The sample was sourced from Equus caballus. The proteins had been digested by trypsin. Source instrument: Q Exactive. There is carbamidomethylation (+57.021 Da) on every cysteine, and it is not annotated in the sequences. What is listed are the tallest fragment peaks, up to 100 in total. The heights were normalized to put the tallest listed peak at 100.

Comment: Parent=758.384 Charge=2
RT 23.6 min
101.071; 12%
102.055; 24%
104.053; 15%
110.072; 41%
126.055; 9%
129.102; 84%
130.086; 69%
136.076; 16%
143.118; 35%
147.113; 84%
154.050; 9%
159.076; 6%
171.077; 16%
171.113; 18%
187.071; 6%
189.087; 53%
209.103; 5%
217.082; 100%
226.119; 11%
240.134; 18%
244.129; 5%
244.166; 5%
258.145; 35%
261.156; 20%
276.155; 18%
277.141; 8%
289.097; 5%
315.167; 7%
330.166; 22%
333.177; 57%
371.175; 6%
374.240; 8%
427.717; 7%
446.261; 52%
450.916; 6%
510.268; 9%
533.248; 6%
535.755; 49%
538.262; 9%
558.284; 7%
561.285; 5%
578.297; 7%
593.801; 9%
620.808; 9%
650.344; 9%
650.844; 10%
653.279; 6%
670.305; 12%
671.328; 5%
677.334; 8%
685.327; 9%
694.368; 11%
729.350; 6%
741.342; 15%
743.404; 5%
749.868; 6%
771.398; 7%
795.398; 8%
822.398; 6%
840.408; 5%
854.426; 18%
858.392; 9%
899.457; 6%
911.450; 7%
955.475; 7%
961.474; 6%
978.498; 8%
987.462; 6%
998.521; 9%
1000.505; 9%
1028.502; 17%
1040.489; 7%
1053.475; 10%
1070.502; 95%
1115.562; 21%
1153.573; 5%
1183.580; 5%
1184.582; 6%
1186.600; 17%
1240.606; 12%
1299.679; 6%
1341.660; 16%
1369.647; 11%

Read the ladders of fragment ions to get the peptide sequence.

The precursor is at m/z 758.384, its charge is 2+, and its neutral mass is 1514.753 Da.

y ladder, starting at 19.018 for water plus a proton, read from the C-terminus:
y1 147.113: +128.095 = K
y2 276.155: +129.042 = E
y3 333.177: +57.022 = G
y4 446.261: +113.084 = L/I
y5 561.285: +115.024 = D
y7 822.398: +261.113 = a gap that may be F + N (this step gives no order)
y8 978.498: +156.100 = R
y9 1115.562: +137.064 = H
y10 1186.600: +71.038 = A
y11 1299.679: +113.079 = L/I
Step from the last y ion to MH+: 216.08 = a gap that may be D + T, or E + S (this step gives no order)

b series from the N-terminal end, starting value H+ (1.007):
b2 217.082: +216.075 = a gap that may be D + T, or E + S (this step gives no order)
b3 330.166: +113.084 = L/I
b5 538.262: +208.096 = a gap that may be A + H (this step gives no order)
b6 694.368: +156.106 = R
b8 955.475: +261.107 = a gap that may be F + N (this step gives no order)
b9 1070.502: +115.027 = D
b10 1183.580: +113.078 = L/I
b11 1240.606: +57.026 = G
b12 1369.647: +129.041 = E
How far from the last b ion to MH+ minus water? 128.10 = K

From these steps alone: [216.075]LAHR[261.107]DLGEK. I and L are not distinguished.

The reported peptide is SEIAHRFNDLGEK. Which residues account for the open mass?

216.075: SE, 216.075 by calculation
261.107: FN, 261.111 by calculation
Total: 1514.748 Da calculated, 1514.753 Da from the precursor.

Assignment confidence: 99%
Peak identities:
* 217.08 = b2
* 1070.50 = b9
* 147.11 = y1
* 129.10 = y1-H2O
* 130.09 = y1-NH3
* 333.18 = y3
* 189.09 = a2
* 446.26 = y4
* 535.76 = b9++
* 110.07 = immonium H
* 258.15 = y2-H2O
* 102.06 = immonium E
* 330.17 = b3
* 1115.56 = y9
* 276.16 = y2
* 1186.60 = y10
* 1341.66 = a12
* 1240.61 = b11
* 694.37 = b6
* 1369.65 = b12
* 1053.48 = b9-NH3
* 650.84 = y11++ M+1
* 650.34 = y11++
* 620.81 = b11++
* 510.27 = a5
* 538.26 = b5
* 685.33 = b12++
* 593.80 = y10++
* 978.50 = y8
* 677.33 = b6-NH3
* 955.48 = b8
* 558.28 = y9++
* 315.17 = y3-H2O
* 187.07 = GE internal
* 533.25 = RFND internal
* 822.40 = y7
* 749.87 = parent-NH3++
* 1299.68 = y11
* 961.47 = y8-NH3
* 159.08 = GE-CO internal
* 1184.58 = b10 M+1
* 1183.58 = b10
* 209.10 = AH internal
* 561.29 = y5
Probable second peptide in the scan: AVSDRELQEMSTQGSNYINK (3+), giving b2 171.11, y2 261.16, y3 374.24, b7 771.40, y7 795.40, b8 899.46, b9 1028.50